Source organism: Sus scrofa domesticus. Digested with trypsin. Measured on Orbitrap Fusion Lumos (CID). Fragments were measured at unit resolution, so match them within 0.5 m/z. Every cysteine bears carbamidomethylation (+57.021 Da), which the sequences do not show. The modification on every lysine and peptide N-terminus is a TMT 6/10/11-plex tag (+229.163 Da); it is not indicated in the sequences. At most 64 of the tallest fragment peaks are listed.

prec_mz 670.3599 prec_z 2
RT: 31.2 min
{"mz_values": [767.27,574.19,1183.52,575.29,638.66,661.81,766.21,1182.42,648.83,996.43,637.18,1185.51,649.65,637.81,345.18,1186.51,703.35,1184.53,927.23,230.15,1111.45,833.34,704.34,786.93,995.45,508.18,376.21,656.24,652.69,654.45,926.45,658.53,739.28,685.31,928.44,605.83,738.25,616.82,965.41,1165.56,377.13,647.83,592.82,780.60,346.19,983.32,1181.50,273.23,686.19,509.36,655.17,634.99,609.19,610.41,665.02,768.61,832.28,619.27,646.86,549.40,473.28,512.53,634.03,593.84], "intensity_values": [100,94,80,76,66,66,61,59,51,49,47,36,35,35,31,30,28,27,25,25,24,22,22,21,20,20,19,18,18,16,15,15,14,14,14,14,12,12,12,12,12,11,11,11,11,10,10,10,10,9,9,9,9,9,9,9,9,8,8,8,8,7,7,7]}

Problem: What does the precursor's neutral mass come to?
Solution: The neutral mass is 1338.705 Da, from (m/z − 1.00728) × 2.

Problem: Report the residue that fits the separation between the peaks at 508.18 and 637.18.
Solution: Observed 129.00, residue mass 129.04, matched to glutamate (E).

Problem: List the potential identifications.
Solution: DYEEPTK
Posterior probability: 0.98
Next best: none

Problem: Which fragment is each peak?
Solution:
376.21  y_1
574.19  y_3
703.35  y_4
832.28  y_5
995.45  y_6
345.18  b_1
508.18  b_2
637.18  b_3
766.21  b_4
685.31  y_4-H2O
619.27  b_3-H2O
609.19  a_3
738.25  a_4

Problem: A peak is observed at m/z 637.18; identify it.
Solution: The signal at m/z 637.18 corresponds to b_3, namely the first 3 residues (DYE), charge 1+.

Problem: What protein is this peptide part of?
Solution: Protein sel-1 homolog 1 (A0A480YLP9), residues 113 to 119; the same sequence is also encoded elsewhere (other genes: 7).